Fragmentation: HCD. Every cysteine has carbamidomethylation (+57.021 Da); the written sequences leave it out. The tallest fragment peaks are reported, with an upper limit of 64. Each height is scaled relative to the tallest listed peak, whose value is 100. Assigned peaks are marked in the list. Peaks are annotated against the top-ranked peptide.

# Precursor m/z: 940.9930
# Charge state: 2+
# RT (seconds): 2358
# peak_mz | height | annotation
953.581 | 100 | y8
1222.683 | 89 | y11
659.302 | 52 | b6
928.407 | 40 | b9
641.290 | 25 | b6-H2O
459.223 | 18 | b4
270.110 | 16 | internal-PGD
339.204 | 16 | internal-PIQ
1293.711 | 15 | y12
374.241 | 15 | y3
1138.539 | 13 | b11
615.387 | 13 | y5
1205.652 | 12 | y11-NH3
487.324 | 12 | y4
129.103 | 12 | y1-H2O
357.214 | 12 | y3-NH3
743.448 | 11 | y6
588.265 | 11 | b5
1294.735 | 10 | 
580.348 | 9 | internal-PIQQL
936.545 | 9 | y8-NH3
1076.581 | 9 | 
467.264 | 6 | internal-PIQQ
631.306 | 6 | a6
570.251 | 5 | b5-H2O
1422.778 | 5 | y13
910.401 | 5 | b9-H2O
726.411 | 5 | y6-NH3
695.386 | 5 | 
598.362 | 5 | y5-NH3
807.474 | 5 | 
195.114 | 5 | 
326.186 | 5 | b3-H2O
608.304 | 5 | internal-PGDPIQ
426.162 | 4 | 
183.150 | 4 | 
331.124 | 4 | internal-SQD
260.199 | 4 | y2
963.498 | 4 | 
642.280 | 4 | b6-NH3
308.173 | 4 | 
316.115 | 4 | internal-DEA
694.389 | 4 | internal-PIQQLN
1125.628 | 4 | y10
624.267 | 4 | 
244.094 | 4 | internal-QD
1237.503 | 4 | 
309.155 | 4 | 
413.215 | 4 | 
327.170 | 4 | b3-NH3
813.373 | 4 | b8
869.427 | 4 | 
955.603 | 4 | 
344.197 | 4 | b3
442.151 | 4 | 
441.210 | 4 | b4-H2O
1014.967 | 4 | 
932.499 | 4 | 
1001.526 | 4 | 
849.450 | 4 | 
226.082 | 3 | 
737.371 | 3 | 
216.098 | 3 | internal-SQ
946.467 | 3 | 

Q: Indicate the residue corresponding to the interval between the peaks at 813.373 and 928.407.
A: The difference is 115.034, which corresponds to aspartate (D), residue mass 115.027.

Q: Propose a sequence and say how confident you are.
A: KSQDEAPGDPIQQLNLK
Chance of being right: 99%